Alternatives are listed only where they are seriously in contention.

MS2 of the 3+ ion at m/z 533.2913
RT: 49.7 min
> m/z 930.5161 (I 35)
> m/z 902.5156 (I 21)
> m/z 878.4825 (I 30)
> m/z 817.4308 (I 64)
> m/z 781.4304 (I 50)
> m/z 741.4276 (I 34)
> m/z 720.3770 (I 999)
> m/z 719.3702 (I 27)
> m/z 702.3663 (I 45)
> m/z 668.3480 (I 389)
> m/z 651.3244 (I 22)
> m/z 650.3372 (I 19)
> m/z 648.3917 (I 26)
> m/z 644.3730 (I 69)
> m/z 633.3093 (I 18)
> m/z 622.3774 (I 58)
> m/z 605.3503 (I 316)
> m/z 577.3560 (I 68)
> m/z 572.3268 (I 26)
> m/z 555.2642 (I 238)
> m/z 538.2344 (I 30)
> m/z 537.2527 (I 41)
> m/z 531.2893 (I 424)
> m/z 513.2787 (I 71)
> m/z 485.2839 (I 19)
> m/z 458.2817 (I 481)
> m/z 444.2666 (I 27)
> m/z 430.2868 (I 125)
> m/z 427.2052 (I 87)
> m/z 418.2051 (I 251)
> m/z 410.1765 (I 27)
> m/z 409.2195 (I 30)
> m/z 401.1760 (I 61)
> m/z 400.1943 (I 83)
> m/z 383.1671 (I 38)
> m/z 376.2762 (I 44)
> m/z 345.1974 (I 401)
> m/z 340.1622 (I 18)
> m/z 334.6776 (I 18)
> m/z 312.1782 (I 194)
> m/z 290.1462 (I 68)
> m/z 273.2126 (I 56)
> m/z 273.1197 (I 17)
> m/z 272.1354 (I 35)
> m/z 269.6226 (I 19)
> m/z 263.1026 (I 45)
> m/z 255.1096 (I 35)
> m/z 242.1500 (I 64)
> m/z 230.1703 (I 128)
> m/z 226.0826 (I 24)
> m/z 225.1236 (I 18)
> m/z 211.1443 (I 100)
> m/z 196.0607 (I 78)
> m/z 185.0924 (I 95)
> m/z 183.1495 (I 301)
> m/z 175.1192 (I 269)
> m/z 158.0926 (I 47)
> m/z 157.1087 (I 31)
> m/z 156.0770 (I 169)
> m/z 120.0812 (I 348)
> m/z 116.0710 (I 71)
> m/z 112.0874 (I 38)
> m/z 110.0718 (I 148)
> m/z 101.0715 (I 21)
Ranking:
1) [TMT6plex]-DLFDPIIQDRH: 0.99
Molecular formula: C69[13C]4H113N18[15N]O21 | Mass error: +3.6 ppm | Share of listed intensity explained: 73% | Bond coverage: 10 of 10 | Protein: Creatine kinase M-type (Ckm, P07310) | Protein positions: 87-97 | Organism: Mus musculus | Observed mass: 1596.852 Da
Ion assignments:
m/z 156.08: y1
m/z 312.18: y2
m/z 427.21: y3
m/z 555.26: y4
m/z 668.35: y5
m/z 334.68: y5++
m/z 781.43: y6
m/z 878.48: y7
m/z 345.20: b1
m/z 458.28: b2
m/z 605.35: b3
m/z 720.38: b4
m/z 817.43: b5
m/z 930.52: b6
m/z 410.18: y3-NH3
m/z 537.25: y4-H2O
m/z 538.23: y4-NH3
m/z 269.62: y4-NH3++
m/z 650.34: y5-H2O
m/z 651.32: y5-NH3
m/z 702.37: b4-H2O
m/z 430.29: a2
m/z 577.36: a3
m/z 902.52: a6
m/z 183.15: internal-PI-CO
m/z 211.14: internal-PI
m/z 242.15: internal-IQ
m/z 263.10: internal-FD
m/z 272.14: internal-DR
m/z 400.19: internal-QDR
m/z 513.28: internal-IQDR
m/z 101.07: imm Q
m/z 110.07: imm H
m/z 112.09: imm R-NH3
m/z 120.08: imm F
m/z 230.17: tag ion

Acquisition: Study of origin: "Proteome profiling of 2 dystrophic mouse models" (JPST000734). The specimen is from Mus musculus. The sample: strain: C57BL/6 background; material: tibialis anterior muscle; health: mixed: healthy and Duchenne muscular dystrophy models; time: 16 weeks of age; multiplexed genotypes: wild type, mdx, mdx52 (3 mice each); fraction: IEF fraction 34. The proteins had been digested by trypsin. The instrument was Q Exactive, and the fragmentation method was HCD.